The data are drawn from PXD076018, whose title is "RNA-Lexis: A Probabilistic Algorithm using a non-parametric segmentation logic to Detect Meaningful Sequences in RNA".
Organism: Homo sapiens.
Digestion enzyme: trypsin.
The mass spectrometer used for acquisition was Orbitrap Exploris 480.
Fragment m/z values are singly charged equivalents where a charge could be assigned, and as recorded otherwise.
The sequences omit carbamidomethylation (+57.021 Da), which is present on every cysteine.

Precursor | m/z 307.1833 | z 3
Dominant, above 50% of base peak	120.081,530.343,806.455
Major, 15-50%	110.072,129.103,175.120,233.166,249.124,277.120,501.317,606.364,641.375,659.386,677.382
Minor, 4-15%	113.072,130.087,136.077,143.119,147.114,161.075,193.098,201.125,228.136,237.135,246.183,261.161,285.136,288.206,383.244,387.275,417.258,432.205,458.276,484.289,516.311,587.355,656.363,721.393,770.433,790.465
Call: IFELNKR
Posterior probability: 98%
Formula: C42H70N12O11; Cleavages seen: 5 of 6; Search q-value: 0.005; Protein match: LIM domain-binding protein 1 (LDB1, Q86U70); Position in protein: 71-77; Precursor neutral mass: 918.528 Da
Ion assignments:
y6: 806.455
imm F: 120.081
y4: 530.343
y5: 659.386
y5-H2O: 641.375
internal-FE-CO: 249.124
internal-FE: 277.120
a2: 233.166
y1: 175.120
y3: 417.258
b2: 261.161
internal-LN: 228.136